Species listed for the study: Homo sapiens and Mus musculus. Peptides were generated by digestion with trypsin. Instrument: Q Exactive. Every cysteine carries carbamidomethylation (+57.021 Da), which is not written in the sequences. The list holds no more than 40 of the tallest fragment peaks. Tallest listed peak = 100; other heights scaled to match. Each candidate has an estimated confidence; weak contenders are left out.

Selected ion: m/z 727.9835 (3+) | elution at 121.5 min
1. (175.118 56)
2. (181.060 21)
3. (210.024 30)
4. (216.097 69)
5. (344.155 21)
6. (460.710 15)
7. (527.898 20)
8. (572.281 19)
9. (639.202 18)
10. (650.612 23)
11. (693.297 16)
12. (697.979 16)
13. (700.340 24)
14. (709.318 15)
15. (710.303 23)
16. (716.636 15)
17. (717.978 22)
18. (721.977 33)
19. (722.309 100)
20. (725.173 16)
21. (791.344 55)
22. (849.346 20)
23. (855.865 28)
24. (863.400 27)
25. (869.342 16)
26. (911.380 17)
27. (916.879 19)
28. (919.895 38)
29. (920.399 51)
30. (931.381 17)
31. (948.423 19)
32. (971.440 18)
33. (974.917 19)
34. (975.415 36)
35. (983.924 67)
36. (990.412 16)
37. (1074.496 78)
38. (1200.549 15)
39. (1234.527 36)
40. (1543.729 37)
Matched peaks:
175.118  y1
572.281  y4
700.340  y5
863.400  y6
1074.496  y8
1234.527  y9
1543.729  y12
855.865  y13(2+)
919.895  y14(2+)
983.924  y15(2+)
216.097  b2
344.155  b3
639.202  b5
849.346  b7
911.380  y14-17(2+)
974.917  y15-18(2+)
975.415  y15-17(2+)
931.381  b8-17
721.977  p-18(3+)
722.309  p-17(3+)
920.399  y14(2+) 13C
Peptide candidates:
1. SQQQEPLVCPNYQSYFR with a calcium ion in place of two protons (+37.947 Da); the site is not settled: 90%
Observed mass: 2180.929 Da